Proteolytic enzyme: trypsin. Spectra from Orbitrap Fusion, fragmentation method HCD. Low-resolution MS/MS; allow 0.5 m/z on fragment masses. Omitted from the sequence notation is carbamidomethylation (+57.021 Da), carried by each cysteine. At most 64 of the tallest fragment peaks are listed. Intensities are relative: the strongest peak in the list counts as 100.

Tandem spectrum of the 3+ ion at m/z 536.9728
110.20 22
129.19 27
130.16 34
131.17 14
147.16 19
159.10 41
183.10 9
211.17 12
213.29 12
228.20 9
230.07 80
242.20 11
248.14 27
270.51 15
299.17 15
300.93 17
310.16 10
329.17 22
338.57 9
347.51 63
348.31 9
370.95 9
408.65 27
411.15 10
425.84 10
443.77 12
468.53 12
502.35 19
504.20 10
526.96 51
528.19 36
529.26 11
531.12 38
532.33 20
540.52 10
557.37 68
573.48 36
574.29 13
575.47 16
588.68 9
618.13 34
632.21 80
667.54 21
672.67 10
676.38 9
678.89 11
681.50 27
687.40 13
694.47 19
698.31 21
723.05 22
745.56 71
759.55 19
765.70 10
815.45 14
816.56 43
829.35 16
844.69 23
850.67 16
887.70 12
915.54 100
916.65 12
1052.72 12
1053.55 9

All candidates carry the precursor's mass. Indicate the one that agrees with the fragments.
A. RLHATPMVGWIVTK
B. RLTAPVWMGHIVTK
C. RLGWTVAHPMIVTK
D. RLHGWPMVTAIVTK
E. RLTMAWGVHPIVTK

E, peptide RLTMAWGVHPIVTK.

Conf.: confident
Peak labels:
b8	915.54
b11++	632.21
y5	557.37
y3	347.51
b9++	526.96
b7	816.56
W immonium	159.10
p-H2O+++	531.12
b5	573.48
b7++	408.65
b12++	681.50
y2	248.14
a1 or y1-H2O	129.19
b13-H2O++	723.05
H immonium	110.20
b6	759.55
b4	502.35
y6	694.47
y1	147.16
y8	850.67
b10++	575.47
b5 isotope	574.29
b8 isotope	916.65
b9	1052.72
a2	242.20
y8++	425.84
b12-H2O++	672.67
y5-NH3	540.52
b9 isotope	1053.55